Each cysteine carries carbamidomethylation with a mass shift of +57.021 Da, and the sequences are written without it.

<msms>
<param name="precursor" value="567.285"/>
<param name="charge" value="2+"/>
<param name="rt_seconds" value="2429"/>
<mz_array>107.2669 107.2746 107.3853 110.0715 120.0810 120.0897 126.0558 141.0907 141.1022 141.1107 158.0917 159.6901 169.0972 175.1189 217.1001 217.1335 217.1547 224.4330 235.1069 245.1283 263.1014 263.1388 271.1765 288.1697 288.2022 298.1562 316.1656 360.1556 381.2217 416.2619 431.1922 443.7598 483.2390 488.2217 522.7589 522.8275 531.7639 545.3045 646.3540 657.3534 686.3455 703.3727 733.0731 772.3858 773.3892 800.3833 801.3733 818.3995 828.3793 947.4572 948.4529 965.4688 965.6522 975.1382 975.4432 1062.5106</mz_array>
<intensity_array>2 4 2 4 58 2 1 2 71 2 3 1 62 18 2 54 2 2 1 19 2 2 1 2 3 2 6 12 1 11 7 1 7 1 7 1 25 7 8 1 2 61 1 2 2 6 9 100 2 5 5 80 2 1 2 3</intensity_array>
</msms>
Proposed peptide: APFDSVSPSAR, 0.75
Neutral mass: 1132.555 Da
Identified fragments: y8 at 818.3995, y9 at 965.4688, a2 at 141.1022, b2 at 169.0972, y7 at 703.3727, F immonium at 120.0810, PF-CO internal at 217.1335, y10++ at 531.7639, PF internal at 245.1283, y1 at 175.1189, PFD internal at 360.1556, b8 at 801.3733, y10-H2O++ at 522.7589, y9++ at 483.2390, b4 at 431.1922, y8-H2O at 800.3833, b3 at 316.1656, y9-H2O 13C at 948.4529, y9-H2O at 947.4572, y10 at 1062.5106, y1-NH3 at 158.0917, b3-H2O at 298.1562, FD internal at 263.1014, y7-NH3 at 686.3455, a3 at 288.1697, FD-CO internal at 235.1069

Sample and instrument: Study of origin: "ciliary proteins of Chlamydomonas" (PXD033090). The biological material was derived from Chlamydomonas reinhardtii. Peptides were generated by digestion with trypsin. How were the spectra acquired? On Q Exactive HF, using HCD.